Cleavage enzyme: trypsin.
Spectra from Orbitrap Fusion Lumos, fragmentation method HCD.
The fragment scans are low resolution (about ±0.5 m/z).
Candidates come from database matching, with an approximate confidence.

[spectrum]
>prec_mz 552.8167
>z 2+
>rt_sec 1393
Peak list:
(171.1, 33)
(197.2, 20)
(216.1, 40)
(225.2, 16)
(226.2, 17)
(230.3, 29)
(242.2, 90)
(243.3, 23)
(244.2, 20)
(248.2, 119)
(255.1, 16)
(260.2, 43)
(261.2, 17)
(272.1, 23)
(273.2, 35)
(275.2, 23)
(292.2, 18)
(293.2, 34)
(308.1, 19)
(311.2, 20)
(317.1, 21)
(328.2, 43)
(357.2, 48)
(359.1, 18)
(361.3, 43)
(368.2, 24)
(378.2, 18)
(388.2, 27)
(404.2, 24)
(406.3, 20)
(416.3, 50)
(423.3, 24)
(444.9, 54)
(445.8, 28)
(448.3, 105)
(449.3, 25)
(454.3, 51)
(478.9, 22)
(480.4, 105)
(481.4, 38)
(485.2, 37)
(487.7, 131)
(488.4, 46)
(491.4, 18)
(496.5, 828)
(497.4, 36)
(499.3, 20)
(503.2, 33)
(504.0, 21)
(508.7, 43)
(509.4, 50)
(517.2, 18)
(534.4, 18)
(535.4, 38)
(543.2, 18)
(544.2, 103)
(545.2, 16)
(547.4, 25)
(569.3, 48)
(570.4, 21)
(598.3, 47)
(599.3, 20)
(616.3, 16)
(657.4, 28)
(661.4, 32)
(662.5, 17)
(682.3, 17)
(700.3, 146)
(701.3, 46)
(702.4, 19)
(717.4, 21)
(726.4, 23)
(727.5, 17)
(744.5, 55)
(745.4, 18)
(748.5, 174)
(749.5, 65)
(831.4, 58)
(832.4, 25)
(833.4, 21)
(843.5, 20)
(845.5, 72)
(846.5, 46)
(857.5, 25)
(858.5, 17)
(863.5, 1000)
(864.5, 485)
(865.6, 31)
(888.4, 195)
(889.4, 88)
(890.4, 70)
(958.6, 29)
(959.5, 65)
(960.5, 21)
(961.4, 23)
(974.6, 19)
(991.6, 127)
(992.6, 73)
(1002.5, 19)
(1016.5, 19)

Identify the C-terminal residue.
K, that is, lysine.

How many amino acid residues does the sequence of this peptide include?
A total of 10 residues.

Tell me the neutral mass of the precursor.
Result 1103.619 Da; calc: (m/z − 1.00728) × 2.

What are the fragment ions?
248.2: y2 +TK, 361.3: y3 +I, 448.3: y4 +S, 547.4: y5 +V, 661.4: y6 +N, 748.5: y7 +S, 863.5: y8 +D, 991.6: y9 +K, 496.5: y9 2+, 242.2: b2 +IK, 357.2: b3 +D, 657.4: b6 +SNV, 744.5: b7 +S, 857.5: b8 +I, 958.6: b9 +T, 230.3: y2-H2O, 845.5: y8-H2O, 726.4: b7-H2O, 416.3: a4, 544.2: precursor-H2O 2+, 449.3: y4 13C, 662.5: y6 13C, 745.4: b7 13C, 749.5: y7 13C, 858.5: b8 13C, 864.5: y8 13C, 992.6: y9 13C

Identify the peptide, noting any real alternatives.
{"IKDSNVSITK": "firm, 99%"}

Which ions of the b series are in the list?
b2, b3, b6, b7, b8 and b9.

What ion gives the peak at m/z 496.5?
Ion: y9 2+. m/z: 496.5. Corresponds to the last 9 residues (KDSNVSITK), charge 2+.

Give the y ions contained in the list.
y2, y3, y4, y5, y6, y7, y8 and y9.